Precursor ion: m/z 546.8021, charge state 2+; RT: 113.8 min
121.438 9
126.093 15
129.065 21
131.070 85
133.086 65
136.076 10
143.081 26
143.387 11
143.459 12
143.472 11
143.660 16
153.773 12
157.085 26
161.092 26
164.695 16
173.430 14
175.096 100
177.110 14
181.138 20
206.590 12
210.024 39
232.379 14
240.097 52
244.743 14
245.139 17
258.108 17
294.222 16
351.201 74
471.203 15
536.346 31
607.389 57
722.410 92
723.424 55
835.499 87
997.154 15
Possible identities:
- EQLDAELLR(+6.02) (confidence 99%)
Modified residues: a heavy SILAC label on R9
Formula: C40[13C]6H79N13O17
Monoisotopic mass: 1091.5918 Da
Precursor mass error: -2.0 ppm
Share of listed intensity explained: 33%
Bond coverage: 6 of 8
Source protein: DNA-directed RNA polymerase I subunit RPA43 (POLR1F, Q3B726)
Order not fixed by the main ion series: E1-Q2, E6-L7
What each peak is: {"y1": 181.14, "b2-H2O": 240.10, "b2": 258.11, "y2": 294.22, "y4": 536.35, "y5": 607.39, "y6": 722.41, "y7": 835.50}

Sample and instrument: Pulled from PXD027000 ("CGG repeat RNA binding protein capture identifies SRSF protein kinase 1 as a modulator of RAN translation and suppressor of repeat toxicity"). The sample analysed here came from Homo sapiens. The sample: strain: HEK293T; material: cells; extract: FLAG pull-down of PP7-tagged RNA. Protein cleavage by trypsin. Peptides were fragmented with HCD and the spectra were recorded on Orbitrap Fusion.